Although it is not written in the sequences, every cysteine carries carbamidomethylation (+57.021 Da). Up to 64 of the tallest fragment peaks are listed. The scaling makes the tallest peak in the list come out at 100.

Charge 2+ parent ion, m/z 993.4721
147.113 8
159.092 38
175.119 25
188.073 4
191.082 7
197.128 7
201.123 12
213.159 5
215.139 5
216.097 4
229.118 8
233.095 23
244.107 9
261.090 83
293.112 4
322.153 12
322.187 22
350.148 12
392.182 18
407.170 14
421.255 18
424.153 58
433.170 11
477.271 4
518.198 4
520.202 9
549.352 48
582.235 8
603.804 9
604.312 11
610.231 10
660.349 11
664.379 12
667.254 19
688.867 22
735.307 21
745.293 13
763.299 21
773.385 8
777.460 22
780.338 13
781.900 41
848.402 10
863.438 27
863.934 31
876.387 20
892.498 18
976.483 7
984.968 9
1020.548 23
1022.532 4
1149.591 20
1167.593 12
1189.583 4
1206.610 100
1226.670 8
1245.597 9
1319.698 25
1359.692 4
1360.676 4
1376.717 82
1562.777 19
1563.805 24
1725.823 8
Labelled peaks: 175.119 [y_1 +R]; 322.187 [y_2 +F]; 421.255 [y_3 +V]; 549.352 [y_4 +K]; 664.379 [y_5 +D]; 777.460 [y_6 +L]; 892.498 [y_7 +D]; 1020.548 [y_8 +Q]; 1149.591 [y_9 +E]; 1206.610 [y_10 +G]; 603.804 [y_10^2]; 1319.698 [y_11 +L]; 660.349 [y_11^2]; 1376.717 [y_12 +G]; 688.867 [y_12^2]; 1562.777 [y_13 +W]; 781.900 [y_13^2]; 863.438 [y_14^2 +Y]; 261.090 [b_2 +ME]; 424.153 [b_3 +Y]; 610.231 [b_4 +W]; 667.254 [b_5 +G]; 780.338 [b_6 +L]; 1189.583 [y_10-NH3]; 1359.692 [y_12-NH3]; 773.385 [y_13-NH3^2]; 233.095 [a_2]; 582.235 [a_4]; 984.968 [precursor-NH3^2]; 201.123 [int(DL-CO)]; 229.118 [int(DL)]; 244.107 [int(WG)]; 293.112 [int(EY)]; 322.153 [int(YW-CO)]; 350.148 [int(YW)]; 407.170 [int(YWG)]; 159.092 [imm. W]; 863.934 [y_14^2 M+1]
Peptide: MEYWGLGEQDLDKVFR (prob. 0.99)
Elemental formula: C90H132N22O27S; Error: -2.8 ppm; Explained intensity: 78%; Backbone bonds with an ion: 14 of 15; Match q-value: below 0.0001; From protein: 2-oxoglutarate dehydrogenase complex component E1 (NEMVEDRAFT_v1g189628, A7SGK7); Species: Nematostella vectensis; Observed mass: 1984.930 Da; Residues the ladder does not order: M1-E2

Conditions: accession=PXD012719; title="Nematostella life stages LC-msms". The biological source of the sample is Nematostella vectensis. Cleavage enzyme: trypsin. The instrument in this experiment was Q Exactive; ions were fragmented by HCD.